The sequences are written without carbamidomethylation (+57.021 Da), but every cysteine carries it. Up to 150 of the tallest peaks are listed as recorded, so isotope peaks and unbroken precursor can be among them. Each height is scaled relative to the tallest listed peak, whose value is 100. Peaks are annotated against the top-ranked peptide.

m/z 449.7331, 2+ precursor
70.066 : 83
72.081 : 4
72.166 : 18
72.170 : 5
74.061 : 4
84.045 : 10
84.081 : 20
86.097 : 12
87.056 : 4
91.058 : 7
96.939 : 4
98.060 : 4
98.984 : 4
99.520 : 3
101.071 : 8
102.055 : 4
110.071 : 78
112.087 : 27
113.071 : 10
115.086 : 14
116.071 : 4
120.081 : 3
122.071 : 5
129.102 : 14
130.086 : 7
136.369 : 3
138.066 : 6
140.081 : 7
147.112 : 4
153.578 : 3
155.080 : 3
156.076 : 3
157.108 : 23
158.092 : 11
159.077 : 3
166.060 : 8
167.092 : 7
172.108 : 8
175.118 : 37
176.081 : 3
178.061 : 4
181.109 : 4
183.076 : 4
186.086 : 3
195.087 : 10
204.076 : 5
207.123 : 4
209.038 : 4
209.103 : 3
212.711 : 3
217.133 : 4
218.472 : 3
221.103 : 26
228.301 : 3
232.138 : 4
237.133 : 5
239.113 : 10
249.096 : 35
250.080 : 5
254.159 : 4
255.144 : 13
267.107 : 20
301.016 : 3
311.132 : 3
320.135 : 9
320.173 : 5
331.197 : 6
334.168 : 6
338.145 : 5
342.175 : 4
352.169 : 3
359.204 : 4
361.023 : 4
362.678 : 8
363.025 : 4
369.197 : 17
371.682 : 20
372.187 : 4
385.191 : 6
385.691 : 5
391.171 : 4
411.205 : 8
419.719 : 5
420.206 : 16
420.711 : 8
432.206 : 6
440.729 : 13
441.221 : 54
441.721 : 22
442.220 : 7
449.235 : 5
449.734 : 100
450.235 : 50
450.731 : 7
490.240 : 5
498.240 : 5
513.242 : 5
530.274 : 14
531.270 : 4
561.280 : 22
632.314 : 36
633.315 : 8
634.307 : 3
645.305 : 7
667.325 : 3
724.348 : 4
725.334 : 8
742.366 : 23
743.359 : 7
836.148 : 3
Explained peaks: imm(P) (70.07); imm(E-H2O) (84.05); imm(E) (102.06); imm(H) (110.07); imm(R-NH3) (112.09); imm(F) (120.08); y1-H2O (157.11); y1-NH3 (158.09); internal HG-CO (167.09); y1 (175.12); internal HG (195.09); y2 (232.14); b2-NH3 (237.13); internal EH-CO (239.11); internal EH-H2O (249.10); b2 (254.16); internal EH (267.11); b5 2+ (334.17); y3-NH3 (352.17); b6 2+ (362.68); y3 (369.20); y6 2+ (371.68); y6 2+ M+1 (372.19); prec-H2O 2+ (440.73); prec-NH3 2+ (441.22); prec-NH3 2+ M+1 (441.72); prec-NH3 2+ M+2 (442.22); prec 2+ (449.73); prec 2+ M+1 (450.24); y4 (498.24); b4-NH3 (513.24); b4 (530.27); y5 (645.31); b5 (667.33); b6 (724.35); y6-NH3 (725.33); y6 (742.37)
Best match: RPFEHGR
Assignment confidence: 0.99
Runners-up: -
PTMs: none | Molecular formula: C39H59N15O10 | Intensity explained: 60% | Protein's organism: Nitrospira moscoviensis | Observed mass: 897.452 Da

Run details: The analysed material came from Nitrospira moscoviensis. Recorded for this sample: run type: fraction series; strain: M-1; genome: NZ_CP011801.1; material: cells; medium: NOB mineral salts medium with nitrite; setting: membrane bioreactor, steady state; extract: soluble protein fraction, high pH reversed-phase fractionated; fraction: high pH fraction 8. The proteins were cleaved with trypsin. Instrument | Q Exactive.